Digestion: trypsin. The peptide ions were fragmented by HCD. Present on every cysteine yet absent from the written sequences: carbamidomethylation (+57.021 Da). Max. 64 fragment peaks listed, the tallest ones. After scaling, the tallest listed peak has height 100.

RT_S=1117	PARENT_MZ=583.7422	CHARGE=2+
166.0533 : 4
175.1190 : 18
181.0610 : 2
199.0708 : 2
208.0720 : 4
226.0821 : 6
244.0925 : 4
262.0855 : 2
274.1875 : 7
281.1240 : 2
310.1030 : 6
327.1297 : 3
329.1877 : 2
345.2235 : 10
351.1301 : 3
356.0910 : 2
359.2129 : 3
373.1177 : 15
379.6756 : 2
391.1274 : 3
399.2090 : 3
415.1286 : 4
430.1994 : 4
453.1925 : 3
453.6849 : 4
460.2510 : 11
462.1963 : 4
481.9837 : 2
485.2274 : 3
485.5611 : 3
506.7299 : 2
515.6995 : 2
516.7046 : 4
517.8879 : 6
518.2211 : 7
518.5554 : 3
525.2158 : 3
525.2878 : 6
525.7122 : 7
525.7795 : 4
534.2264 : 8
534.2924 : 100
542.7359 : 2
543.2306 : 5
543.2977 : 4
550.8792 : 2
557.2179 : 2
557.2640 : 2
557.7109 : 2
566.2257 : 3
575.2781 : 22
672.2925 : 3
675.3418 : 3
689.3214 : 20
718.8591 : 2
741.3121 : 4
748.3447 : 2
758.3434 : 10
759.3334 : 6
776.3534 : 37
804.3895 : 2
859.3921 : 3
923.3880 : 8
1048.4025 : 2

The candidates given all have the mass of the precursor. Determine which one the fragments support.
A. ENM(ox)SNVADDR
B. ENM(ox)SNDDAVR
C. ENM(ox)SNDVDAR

Selected: B, ENM(ox)SNDDAVR. b and y ions with a match: 8 for A, 11 for B and 9 for C.

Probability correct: 99%
Fragment assignments:
175.1190,y(1)
226.0821,b(2)-H2O
244.0925,b(2)
262.0855,int. NM(ox)
274.1875,y(2)
327.1297,b(3)-CH4SO
345.2235,y(3)
373.1177,b(3)-H2O
379.6756,y(7)-H2O^2+
391.1274,b(3)
430.1994,y(8)-CH4SO^2+
453.1925,y(8)-H2O^2+
453.6849,y(8)-NH3^2+
460.2510,y(4)
462.1963,y(8)^2+
557.2640,y(5)-H2O
575.2781,y(5)
672.2925,y(6)-NH3
689.3214,y(6)
758.3434,y(7)-H2O
759.3334,y(7)-NH3
776.3534,y(7)
859.3921,y(8)-CH4SO
923.3880,y(8)